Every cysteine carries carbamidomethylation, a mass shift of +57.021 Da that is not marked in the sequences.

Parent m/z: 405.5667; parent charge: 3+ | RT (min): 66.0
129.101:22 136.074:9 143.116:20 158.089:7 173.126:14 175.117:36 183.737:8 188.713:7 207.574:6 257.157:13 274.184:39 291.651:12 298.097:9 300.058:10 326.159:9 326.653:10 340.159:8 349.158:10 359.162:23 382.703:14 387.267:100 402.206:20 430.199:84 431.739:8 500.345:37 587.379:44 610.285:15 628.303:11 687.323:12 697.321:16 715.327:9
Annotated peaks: 175.117 = y1, 274.184 = y2, 387.267 = y3, 500.345 = y4, 587.379 = y5, 359.162 = b3, 430.199 = b4, 628.303 = b6, 715.327 = b7, 158.089 = y1-17, 257.157 = y2-17, 610.285 = b6-18, 697.321 = b7-18, 349.158 = b7-18(2+), 402.206 = a4
Call: SRDAPTSLLVR
Confidence: 99%
Mods: none | Monoisotopic mass: 1213.6779 Da | Precursor mass error: +0.3 ppm | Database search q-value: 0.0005

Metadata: Sample details: organism: Nicotiana benthamiana. The sample was digested using trypsin. MS instrument: Orbitrap Exploris 480 | fragmentation: HCD.